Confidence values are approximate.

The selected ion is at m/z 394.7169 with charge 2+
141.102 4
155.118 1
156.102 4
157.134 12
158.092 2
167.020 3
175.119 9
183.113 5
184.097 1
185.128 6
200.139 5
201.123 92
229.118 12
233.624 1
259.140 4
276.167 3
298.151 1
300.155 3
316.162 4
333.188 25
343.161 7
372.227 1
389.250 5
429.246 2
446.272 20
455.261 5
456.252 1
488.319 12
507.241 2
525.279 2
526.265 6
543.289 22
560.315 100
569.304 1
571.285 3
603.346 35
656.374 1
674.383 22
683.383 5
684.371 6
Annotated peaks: 560.315 [y5], 201.123 [a2], 333.188 [y3], 543.289 [y5-NH3], 446.272 [y4], 229.118 [b2], 175.119 [y1], 343.161 [b3], 316.162 [y3-NH3], 259.140 [y2-NH3], 276.167 [y2], 158.092 [y1-NH3], 429.246 [y4-NH3], 656.374 [y6-NH3]
Peptide: DINLGTR [99%]
Elemental formula: C32H57N11O12
Calculated monoisotopic mass: 787.4188 Da
Mass error: +0.5 ppm
Share of listed intensity explained: 67%
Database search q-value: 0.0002
From protein: Hsp20/alpha crystallin superfamily protein (ACA1_209250, L8GZP5)
Residues: 28-34
Species: Acanthamoeba castellanii
Measured neutral mass: 787.419 Da
Residues whose order the peaks leave open: D1-I2

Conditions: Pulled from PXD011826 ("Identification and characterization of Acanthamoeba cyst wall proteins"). Sample organism: Acanthamoeba castellanii str. Neff. Sample conditions: strain: Neff; material: purified mature cyst walls. The digesting enzyme was trypsin.